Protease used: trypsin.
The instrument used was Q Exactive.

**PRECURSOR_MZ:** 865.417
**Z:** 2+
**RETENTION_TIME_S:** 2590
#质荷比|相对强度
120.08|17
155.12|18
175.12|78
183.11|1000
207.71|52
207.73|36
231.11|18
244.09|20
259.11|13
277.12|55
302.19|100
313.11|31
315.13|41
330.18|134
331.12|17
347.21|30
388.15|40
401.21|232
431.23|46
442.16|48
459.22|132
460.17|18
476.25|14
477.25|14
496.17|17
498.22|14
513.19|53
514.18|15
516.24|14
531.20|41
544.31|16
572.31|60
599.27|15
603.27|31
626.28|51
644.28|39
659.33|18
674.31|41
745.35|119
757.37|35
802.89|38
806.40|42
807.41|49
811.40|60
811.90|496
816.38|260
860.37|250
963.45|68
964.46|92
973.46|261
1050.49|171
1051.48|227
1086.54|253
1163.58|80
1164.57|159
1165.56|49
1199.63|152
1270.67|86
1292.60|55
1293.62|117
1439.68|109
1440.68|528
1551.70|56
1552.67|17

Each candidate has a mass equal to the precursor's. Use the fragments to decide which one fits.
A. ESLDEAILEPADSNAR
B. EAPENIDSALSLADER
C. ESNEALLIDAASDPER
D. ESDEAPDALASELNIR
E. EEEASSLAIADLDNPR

C, ESNEALLIDAASDPER. The counts of b and y ions that match are 2 for A, 1 for B, 16 for C, 2 for D and 1 for E.

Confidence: 0.99
Labelled peaks: [(175.12, "y1"), (401.21, "y3"), (516.24, "y4"), (603.27, "y5"), (674.31, "y6"), (745.35, "y7"), (860.37, "y8"), (973.46, "y9"), (1086.54, "y10"), (1199.63, "y11"), (1270.67, "y12"), (331.12, "b3"), (460.17, "b4"), (531.20, "b5"), (644.28, "b6"), (757.37, "b7"), (313.11, "b3-H2O"), (442.16, "b4-H2O"), (513.19, "b5-H2O"), (514.18, "b5-NH3"), (626.28, "b6-H2O"), (315.13, "internal-NEA")]